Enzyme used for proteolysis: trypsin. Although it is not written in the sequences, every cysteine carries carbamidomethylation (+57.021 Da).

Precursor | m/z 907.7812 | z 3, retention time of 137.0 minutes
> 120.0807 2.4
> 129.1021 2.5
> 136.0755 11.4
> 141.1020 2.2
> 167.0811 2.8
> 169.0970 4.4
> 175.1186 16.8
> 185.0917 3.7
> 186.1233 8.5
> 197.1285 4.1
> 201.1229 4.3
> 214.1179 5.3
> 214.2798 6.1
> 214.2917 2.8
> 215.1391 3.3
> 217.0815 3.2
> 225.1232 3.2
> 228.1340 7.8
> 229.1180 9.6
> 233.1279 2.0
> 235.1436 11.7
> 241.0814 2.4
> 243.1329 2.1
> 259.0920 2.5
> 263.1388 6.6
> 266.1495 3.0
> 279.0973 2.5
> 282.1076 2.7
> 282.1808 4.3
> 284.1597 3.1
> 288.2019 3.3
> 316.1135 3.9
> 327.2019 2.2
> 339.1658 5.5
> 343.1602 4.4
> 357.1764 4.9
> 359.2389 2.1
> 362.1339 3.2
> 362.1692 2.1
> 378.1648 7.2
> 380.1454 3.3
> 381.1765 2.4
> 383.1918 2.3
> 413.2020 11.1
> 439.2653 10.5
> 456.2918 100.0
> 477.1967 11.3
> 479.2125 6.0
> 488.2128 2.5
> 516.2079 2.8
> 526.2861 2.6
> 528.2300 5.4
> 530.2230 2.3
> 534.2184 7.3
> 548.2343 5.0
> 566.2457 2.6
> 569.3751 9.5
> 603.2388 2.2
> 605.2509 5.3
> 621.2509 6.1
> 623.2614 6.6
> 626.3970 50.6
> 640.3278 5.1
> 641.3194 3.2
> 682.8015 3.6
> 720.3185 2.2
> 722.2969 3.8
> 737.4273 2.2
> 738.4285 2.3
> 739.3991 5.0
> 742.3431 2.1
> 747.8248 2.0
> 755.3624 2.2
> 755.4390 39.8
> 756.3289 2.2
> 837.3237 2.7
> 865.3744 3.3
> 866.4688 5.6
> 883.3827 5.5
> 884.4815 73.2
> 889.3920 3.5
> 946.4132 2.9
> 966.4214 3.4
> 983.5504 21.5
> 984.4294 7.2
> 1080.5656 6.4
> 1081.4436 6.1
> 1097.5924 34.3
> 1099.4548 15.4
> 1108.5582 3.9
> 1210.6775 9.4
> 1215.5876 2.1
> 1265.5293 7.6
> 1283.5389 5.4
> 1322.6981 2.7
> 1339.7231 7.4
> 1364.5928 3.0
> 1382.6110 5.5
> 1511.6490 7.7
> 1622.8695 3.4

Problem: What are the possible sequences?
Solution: VYDTSGPYTDPTVEINVDEGIPAIR
Match probability: 99%

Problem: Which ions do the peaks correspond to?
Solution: 175.1186 is y(1), 288.2019 is y(2), 359.2389 is y(3), 456.2918 is y(4), 569.3751 is y(5), 626.3970 is y(6), 755.4390 is y(7), 1622.8695 is y(15), 263.1388 is b(2), 378.1648 is b(3), 479.2125 is b(4), 566.2457 is b(5), 623.2614 is b(6), 720.3185 is b(7), 883.3827 is b(8), 984.4294 is b(9), 1099.4548 is b(10), 439.2653 is y(4)-NH3, 737.4273 is y(7)-H2O, 548.2343 is b(5)-H2O, 605.2509 is b(6)-H2O, 865.3744 is b(8)-H2O, 966.4214 is b(9)-H2O, 1081.4436 is b(10)-H2O, 235.1436 is a(2), 141.1020 is internal PA-CO, 169.0970 is internal PA, 186.1233 is internal NV-CO, 201.1229 is internal TV, 214.1179 is internal NV, 215.1391 is internal EI-CO, 217.0815 is internal DT, 225.1232 is internal EI-H2O, 228.1340 is internal IN, 229.1180 is internal VE, 243.1329 is internal EI, 279.0973 is internal YD, 282.1808 is internal IPA, 327.2019 is internal INV, 339.1658 is internal EIN-H2O, 343.1602 is internal TSGP, 357.1764 is internal EIN, 362.1339 is internal YDT-H2O, 362.1692 is internal PYT, 380.1454 is internal YDT, 413.2020 is internal DPTV, 477.1967 is internal PYTD, 136.0755 is imm. Y

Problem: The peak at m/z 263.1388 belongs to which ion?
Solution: The annotation at m/z 263.1388 is b(2), which stands for the first 2 residues (VY), charge 1+.

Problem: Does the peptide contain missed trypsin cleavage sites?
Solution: No missed sites.